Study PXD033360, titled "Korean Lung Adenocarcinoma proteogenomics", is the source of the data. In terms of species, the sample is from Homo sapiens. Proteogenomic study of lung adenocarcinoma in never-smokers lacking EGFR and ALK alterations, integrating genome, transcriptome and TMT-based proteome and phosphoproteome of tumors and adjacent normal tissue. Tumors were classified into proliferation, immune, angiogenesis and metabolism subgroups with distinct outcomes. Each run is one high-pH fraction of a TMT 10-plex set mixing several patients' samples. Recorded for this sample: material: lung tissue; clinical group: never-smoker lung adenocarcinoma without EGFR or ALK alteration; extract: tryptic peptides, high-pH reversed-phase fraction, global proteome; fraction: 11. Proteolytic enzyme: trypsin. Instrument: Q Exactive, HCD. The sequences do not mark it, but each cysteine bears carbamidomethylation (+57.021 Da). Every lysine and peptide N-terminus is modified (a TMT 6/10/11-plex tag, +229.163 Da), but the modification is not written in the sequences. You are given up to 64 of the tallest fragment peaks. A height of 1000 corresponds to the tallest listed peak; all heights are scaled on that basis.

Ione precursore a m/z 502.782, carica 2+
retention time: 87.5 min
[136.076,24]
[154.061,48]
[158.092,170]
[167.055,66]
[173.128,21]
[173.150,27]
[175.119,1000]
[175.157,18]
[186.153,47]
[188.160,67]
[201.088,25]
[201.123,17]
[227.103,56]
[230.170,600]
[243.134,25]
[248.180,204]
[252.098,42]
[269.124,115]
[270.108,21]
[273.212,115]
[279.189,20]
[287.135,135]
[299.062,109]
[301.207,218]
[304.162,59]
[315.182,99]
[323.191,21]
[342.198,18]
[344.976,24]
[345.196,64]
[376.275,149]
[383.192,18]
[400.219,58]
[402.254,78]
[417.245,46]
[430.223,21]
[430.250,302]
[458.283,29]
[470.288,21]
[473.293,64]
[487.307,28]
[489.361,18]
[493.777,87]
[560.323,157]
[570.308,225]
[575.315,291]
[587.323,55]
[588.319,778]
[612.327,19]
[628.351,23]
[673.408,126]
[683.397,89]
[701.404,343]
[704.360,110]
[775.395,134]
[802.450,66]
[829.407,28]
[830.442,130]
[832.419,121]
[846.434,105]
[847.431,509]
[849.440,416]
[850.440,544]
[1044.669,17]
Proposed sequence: AEASLER, fairly high, 85%
Theoretical neutral mass: 1003.5501 Da
Bonds covered: 5 of 6
Organism: Homo sapiens
Precursor neutral mass: 1003.549 Da
Peak assignments: 158.092 y(1)-NH3 | 173.128 int. SL-CO | 175.119 y(1) | 201.088 int. EA | 201.123 int. SL | 230.170 whole tag | 243.134 int. LE | 273.212 a(1) | 287.135 y(2)-NH3 | 301.207 b(1) | 304.162 y(2) | 400.219 y(3)-NH3 | 402.254 a(2) | 417.245 y(3) | 430.250 b(2) | 473.293 a(3) | 493.777 parent-H2O(2+) | 560.323 a(4) | 570.308 b(4)-H2O | 575.315 y(5) | 588.319 b(4) | 673.408 a(5) | 683.397 b(5)-H2O | 701.404 b(5) | 704.360 y(6) | 802.450 a(6) | 830.442 b(6)